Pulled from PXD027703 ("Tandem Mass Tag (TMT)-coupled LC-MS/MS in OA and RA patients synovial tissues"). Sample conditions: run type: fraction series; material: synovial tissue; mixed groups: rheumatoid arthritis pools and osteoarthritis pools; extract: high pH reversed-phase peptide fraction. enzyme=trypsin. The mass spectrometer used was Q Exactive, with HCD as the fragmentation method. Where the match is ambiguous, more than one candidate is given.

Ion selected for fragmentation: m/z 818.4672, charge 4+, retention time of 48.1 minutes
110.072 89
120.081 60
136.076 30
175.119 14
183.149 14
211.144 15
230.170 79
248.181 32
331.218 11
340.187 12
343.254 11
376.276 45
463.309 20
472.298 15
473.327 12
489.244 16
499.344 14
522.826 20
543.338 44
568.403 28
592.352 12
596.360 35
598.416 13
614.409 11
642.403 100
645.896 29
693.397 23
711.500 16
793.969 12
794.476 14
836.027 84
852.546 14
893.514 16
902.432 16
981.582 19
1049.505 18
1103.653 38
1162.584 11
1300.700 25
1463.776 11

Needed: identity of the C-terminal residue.
It is lysine (K).

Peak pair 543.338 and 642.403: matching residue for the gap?
The spacing of 99.065 matches valine (V), whose residue mass is 99.068.

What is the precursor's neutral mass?
By the relation M = (m/z − 1.00728) × 4, M is 3269.840 Da.

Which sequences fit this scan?
(+229.16)-LEAVPLEFGDYHPLK(+229.16)PITVTESK(+229.16) [firm]

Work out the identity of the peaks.
110.072 [H immonium], 120.081 [F immonium], 136.076 [Y immonium], 183.149 [PL-CO internal], 211.144 [PL internal], 230.170 [intact tag], 340.187 [PLE internal], 343.254 [b1], 376.276 [y1], 463.309 [y2], 472.298 [b2], 543.338 [b3], 568.403 [PLK(+229.16) internal], 592.352 [y3], 614.409 [a4], 642.403 [b4], 693.397 [y4], 836.027 [y11++], 852.546 [b6], 893.514 [y6], 981.582 [b7], 1103.653 [y8], 1300.700 [b10], 1463.776 [b11]

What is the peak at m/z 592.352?
Identity of m/z 592.352: y3 - the last 3 residues (ESK), charge 1+.